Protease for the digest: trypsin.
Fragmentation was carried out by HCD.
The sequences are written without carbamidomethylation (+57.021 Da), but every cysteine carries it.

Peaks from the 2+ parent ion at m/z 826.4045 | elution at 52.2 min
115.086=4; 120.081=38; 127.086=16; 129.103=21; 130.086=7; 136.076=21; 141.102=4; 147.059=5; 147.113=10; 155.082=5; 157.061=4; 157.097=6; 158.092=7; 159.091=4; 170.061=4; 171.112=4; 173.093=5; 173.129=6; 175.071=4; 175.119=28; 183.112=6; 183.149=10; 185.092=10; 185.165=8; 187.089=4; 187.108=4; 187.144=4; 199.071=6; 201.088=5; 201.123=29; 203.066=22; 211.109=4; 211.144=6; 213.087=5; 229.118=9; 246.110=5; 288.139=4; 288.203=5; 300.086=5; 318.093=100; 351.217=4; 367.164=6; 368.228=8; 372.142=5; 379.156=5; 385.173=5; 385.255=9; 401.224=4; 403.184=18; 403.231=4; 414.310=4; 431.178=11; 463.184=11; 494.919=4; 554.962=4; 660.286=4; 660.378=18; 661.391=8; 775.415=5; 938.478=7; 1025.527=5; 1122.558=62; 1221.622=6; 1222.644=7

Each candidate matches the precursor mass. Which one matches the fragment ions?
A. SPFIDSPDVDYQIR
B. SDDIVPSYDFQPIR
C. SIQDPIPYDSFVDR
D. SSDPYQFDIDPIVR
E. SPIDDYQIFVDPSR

Option B. Tally of matched b and y ions: 3 for A, 11 for B, 2 for C, 2 for D and 2 for E.

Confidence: 0.99
Fragment annotation: 120.08 = Imm-F; 136.08 = Imm-Y; 157.10 = PS-CO internal; 158.09 = y1-NH3; 175.07 = a2; 175.12 = y1; 183.15 = PI-CO internal; 185.09 = PS internal; 201.12 = DI-CO internal; 203.07 = b2; 211.14 = PI internal; 229.12 = DI internal; 288.20 = y2; 300.09 = b3-H2O; 318.09 = b3; 368.23 = y3-NH3; 385.26 = y3; 403.18 = a4; 431.18 = b4; 463.18 = PSYD internal; 660.38 = y5; 775.42 = y6; 938.48 = y7; 1122.56 = y9; 1221.62 = y10